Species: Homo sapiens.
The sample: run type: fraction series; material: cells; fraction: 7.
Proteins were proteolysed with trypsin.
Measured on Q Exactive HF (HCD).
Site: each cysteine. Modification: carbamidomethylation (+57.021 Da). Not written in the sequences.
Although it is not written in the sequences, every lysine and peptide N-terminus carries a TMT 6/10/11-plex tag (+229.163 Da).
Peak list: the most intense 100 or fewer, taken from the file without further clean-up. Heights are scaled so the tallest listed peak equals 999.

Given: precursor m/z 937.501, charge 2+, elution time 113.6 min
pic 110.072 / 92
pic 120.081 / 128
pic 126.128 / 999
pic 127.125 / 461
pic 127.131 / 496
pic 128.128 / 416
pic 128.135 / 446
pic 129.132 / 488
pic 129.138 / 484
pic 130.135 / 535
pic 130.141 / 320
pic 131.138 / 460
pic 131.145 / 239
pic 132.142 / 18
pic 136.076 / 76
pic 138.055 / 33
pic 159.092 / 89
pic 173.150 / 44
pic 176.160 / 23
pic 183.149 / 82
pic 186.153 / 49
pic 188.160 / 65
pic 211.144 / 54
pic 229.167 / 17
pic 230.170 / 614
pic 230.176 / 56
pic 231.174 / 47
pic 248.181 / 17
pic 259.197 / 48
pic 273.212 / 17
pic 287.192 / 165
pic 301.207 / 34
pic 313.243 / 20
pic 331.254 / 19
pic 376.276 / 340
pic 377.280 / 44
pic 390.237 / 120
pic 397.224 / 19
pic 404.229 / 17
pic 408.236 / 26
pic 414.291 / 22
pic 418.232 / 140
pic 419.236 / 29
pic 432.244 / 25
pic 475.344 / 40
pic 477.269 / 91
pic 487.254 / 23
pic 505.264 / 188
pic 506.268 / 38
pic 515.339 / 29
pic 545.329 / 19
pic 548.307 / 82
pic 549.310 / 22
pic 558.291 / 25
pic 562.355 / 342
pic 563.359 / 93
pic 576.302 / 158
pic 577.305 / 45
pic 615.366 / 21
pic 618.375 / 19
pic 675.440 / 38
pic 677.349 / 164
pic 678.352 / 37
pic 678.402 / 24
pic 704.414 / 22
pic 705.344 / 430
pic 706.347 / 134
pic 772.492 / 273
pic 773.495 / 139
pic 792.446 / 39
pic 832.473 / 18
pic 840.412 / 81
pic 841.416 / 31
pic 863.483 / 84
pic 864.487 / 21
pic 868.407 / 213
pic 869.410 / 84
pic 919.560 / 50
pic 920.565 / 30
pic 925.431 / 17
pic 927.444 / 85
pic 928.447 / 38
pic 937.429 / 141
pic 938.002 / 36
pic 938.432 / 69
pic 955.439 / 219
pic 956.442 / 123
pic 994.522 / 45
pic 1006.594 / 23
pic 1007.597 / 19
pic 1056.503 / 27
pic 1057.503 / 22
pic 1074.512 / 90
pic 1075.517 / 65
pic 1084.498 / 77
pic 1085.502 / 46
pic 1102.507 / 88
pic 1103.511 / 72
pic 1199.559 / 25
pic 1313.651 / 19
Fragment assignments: y1 = 376.276; y2 = 562.355; y3 = 675.440; y4 = 772.492; y5 = 919.560; y6 = 1006.594; b1 = 287.192; b2 = 418.232; b3 = 505.264; b4 = 576.302; b5 = 705.344; b6 = 868.407; b7 = 955.439; b8 = 1102.507; b9 = 1199.559; y2-NH3 = 545.329; b3-H2O = 487.254; b4-H2O = 558.291; b8-H2O = 1084.498; a1 = 259.197; a2 = 390.237; a3 = 477.269; a4 = 548.307; a5 = 677.349; a6 = 840.412; a7 = 927.444; a8 = 1074.512; internal PI-CO = 183.149; internal PI = 211.144; internal PIW = 397.224; Imm-F = 120.081; Imm-Y = 136.076; Imm-W = 159.092; cleaved tag = 230.170; tag reporter = 126.128; tag reporter = 127.125; tag reporter = 127.131; tag reporter = 128.128; tag reporter = 128.135; tag reporter = 129.132; tag reporter = 129.138; tag reporter = 130.135; tag reporter = 130.141; tag reporter = 131.138; tag reporter = 131.145; tag reporter 13C = 132.142; cleaved tag 13C = 231.174; y1 13C = 377.280; b2 13C = 419.236; b3 13C = 506.268; a4 13C = 549.310; y2 13C = 563.359; b4 13C = 577.305; a5 13C = 678.352; b5 13C = 706.347; y4 13C = 773.495; a6 13C = 841.416; b6 13C = 869.410; y5 13C = 920.565; a7 13C = 928.447; b7 13C = 956.442; y6 13C = 1007.597; a8 13C = 1075.517; b8-H2O 13C = 1085.502; b8 13C = 1103.511
Proposed sequence: GMSAEYSFPIWK
Conf.: 0.99
Modifications: only the fixed ones
Chemical formula: C83[13C]8H134N16[15N]2O22S
Matched intensity: 90%
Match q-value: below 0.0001
From protein: Sorting and assembly machinery component 50 homolog (SAMM50, Q9Y512)
Protein positions: 210-221
Taxon: Homo sapiens
Order not fixed by the main ion series: none
Probable second peptide in the scan: AITYNAMLAETSTVFHQNDVK [z=3] - b2 = 414.291; y2 = 475.344; b3 = 515.339; b4 = 678.402; y4 = 704.414; b5 = 792.446; y5 = 832.473; b6 = 863.483; b7 = 994.522